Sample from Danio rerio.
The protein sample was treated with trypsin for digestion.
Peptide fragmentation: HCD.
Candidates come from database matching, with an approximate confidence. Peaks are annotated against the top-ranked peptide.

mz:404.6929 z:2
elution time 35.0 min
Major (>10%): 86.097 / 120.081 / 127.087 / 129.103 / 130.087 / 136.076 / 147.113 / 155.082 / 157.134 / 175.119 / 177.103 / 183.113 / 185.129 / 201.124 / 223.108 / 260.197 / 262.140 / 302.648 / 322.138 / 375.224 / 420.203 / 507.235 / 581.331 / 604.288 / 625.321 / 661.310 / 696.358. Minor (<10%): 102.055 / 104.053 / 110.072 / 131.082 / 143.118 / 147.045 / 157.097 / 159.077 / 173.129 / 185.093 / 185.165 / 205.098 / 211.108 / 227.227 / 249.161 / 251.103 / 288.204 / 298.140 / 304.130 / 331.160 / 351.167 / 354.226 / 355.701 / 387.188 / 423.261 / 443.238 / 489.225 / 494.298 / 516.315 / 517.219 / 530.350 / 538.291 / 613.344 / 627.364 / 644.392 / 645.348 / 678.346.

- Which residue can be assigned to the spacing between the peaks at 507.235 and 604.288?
  A residue mass of 97.053, that of proline (P), matches the observed gap of 97.053.

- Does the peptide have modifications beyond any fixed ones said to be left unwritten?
  None.

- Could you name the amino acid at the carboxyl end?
  Arginine, R.

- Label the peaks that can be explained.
  imm F (120.081), y5 (507.235), y6 2+ (302.648), y7 (661.310), y6 (604.288), y4 (420.203), y1 (175.119), a2 (177.103), b2 (205.098), y5-H2O (489.225), y7 2+ (331.160), imm M (104.053)

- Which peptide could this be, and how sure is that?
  {"FGPSGMGR": 0.99}
Another precursor seems to contribute: LASYLDK/2 at m/z 405.22, with y1 (147.113), b2 (185.129), y2 (262.140), y3 (375.224), y4 (538.291), y5 (625.321), y6 (696.358)